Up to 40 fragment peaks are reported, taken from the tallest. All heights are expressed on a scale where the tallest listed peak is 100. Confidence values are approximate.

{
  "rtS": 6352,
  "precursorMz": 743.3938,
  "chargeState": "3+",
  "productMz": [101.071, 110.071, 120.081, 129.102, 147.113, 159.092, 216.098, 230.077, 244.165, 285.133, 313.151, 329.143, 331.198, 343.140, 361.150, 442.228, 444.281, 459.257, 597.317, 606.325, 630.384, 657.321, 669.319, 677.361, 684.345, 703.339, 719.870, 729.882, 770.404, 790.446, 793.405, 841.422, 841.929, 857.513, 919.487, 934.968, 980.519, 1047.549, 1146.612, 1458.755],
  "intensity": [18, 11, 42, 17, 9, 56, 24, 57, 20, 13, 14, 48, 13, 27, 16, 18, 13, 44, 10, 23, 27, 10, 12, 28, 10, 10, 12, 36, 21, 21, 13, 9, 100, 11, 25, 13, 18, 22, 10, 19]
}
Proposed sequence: DNVISQIPSQVQELAFPGSAK
Confidence: 99%
Molecular formula: C98H158N26O33; Calculated monoisotopic mass: 2227.1485 Da; Backbone bonds with an ion: 13 of 20
Ion assignments: 147.113 -> y1, 459.257 -> y5, 606.325 -> y6, 677.361 -> y7, 790.446 -> y8, 919.487 -> y9, 1047.549 -> y10, 1146.612 -> y11, 1458.755 -> y14, 729.882 -> y14^2, 230.077 -> b2, 329.143 -> b3, 442.228 -> b4, 657.321 -> b6, 770.404 -> b7, 129.102 -> y1-18, 216.098 -> int. SQ, 313.151 -> int. PSQ, 669.319 -> int. PSQVQE, 101.071 -> imm. Q, 120.081 -> imm. F

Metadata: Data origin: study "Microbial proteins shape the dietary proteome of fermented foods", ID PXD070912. The sample: material: tempeh; extract: SDS lysate, S-Trap tryptic peptides. Cleaved with trypsin. The mass spectrometer used was Orbitrap Exploris 480, with HCD as the fragmentation method.